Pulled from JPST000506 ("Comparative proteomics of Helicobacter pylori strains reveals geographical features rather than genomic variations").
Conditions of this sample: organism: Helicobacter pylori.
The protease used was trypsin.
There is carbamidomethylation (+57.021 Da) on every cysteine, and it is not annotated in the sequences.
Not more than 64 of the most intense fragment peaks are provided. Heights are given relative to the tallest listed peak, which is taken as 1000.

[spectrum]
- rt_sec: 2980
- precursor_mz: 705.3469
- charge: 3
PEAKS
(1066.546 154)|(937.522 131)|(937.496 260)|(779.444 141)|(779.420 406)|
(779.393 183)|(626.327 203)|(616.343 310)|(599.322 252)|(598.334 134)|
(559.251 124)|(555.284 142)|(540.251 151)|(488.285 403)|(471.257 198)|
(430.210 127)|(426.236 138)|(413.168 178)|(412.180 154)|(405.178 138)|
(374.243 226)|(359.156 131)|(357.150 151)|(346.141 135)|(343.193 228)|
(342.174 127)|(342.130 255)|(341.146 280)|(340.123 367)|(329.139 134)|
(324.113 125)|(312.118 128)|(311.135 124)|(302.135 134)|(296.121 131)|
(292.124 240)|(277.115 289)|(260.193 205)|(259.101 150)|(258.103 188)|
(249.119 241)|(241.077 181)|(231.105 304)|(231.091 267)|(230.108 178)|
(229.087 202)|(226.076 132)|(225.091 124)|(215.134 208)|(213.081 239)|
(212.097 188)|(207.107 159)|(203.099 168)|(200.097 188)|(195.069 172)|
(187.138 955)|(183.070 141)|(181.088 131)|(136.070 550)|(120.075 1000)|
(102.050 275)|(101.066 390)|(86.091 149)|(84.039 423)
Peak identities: 187.138 (a2), 488.285 (y4), 616.343 (y5), 341.146 (int(QTE-H2O)), 937.496 (y8), 599.322 (y5-NH3), 343.193 (b3), 374.243 (y3), 215.134 (b2), 260.193 (y2), 626.327 (b6-H2O), 471.257 (y4-NH3), 779.393 (y6), 1066.546 (y9), 357.150 (int(QNN)), 555.284 (b5-H2O), 405.178 (int(QEF)), 426.236 (b4-H2O), 302.135 (int(TEA)), 359.156 (int(QTE)), 342.174 (int(NNL))
Proposed peptide: TLQTEAQEFESAYQNNLK, almost certain
Molecular formula: C91H140N24O34 | Monoisotopic mass: 2112.9964 Da | Precursor error: +10.6 ppm | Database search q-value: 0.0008 | Observed mass: 2113.019 Da